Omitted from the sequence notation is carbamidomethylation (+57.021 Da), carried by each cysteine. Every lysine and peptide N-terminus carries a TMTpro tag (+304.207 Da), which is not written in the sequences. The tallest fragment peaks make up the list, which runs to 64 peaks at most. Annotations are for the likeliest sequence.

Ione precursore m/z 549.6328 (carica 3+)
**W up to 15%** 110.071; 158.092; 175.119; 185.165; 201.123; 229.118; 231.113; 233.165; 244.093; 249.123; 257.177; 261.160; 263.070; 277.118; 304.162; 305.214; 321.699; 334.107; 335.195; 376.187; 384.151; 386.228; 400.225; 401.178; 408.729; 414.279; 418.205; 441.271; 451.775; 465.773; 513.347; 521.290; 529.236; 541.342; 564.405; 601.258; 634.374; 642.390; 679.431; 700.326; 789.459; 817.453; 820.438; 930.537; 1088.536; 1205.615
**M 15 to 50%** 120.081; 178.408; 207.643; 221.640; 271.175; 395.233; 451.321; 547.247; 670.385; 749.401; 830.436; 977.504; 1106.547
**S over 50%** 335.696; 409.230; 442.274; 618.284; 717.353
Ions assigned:
H immonium 110.071
F immonium 120.081
y1-NH3 158.092
y1 175.119
int VE-CO 201.123
b1(2+) 221.640
int VE 229.118
int FL-CO 233.165
int EN 244.093
int EF-CO 249.123
int FL 261.160
b2(2+) 271.175
int EF 277.118
y2 304.162
cleaved tag 305.214
b3(2+) 335.696
int VEF 376.187
b4-H2O(2+) 400.225
y3-NH3 401.178
b4(2+) 409.230
a1 414.279
y3 418.205
b1 442.274
b5(2+) 465.773
a2 513.347
y4-H2O 529.236
b2 541.342
y4 547.247
y5-NH3 601.258
y5 618.284
a3 642.390
b3 670.385
y6-NH3 700.326
y6 717.353
a4 789.459
b4 817.453
y7 830.436
b5 930.537
y8 977.504
y9-H2O 1088.536
y9 1106.547
y10 1205.615
Plausible peptides:
* HVEFLVAENER [0.99]
Modifications: only the fixed ones | Monoisotopic mass: 1645.8749 Da | Precursor mass error: +1.0 ppm | Share of listed intensity explained: 81% | Protein match: Nuclear receptor-binding factor 2 (NRBF2, Q96F24) | Location: 181-191 | Taxon: Homo sapiens

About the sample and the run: The origin of the sample is Homo sapiens. Sample conditions: strain: HCT116; material: cell lysate; extract: soluble fraction after 48-58 °C heat gradient; multiplexed treatments: water control, O-acetyl-ADP-ribose, ADP-ribose, nicotinamide, NAD, AMP (1 mM each). Proteolytic enzyme: trypsin. Data were collected with HCD fragmentation on Orbitrap Fusion Lumos.